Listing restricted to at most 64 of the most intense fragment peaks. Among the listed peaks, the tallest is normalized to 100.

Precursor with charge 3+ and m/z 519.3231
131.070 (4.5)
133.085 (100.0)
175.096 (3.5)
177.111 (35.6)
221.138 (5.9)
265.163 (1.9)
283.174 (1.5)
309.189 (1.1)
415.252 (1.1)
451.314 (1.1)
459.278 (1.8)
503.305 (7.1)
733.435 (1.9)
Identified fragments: y1 +K[iTRAQ8plex] at 451.314; b4 at 733.435
Peptide call: [iTRAQ8plex]-TIVDITSAK[iTRAQ8plex]
Estimated probability: 90%
Alternatives: -
Mods: an iTRAQ 8-plex tag on the N-terminus and an iTRAQ 8-plex tag on K9; Share of listed intensity explained: 2%; Bonds covered: 2 of 8; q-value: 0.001; Protein match: Paramyosin (C7M84_006921, A0A3R7QCP1); Organism: Penaeus vannamei; Precursor neutral mass: 1554.947 Da

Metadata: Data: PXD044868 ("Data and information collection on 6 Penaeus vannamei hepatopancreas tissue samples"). The material is from Penaeus vannamei. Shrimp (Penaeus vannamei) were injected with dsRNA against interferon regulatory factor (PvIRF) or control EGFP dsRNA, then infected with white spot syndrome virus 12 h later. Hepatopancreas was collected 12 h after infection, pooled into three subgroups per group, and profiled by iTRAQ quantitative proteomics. enzyme=trypsin. These spectra were measured on Q Exactive HF.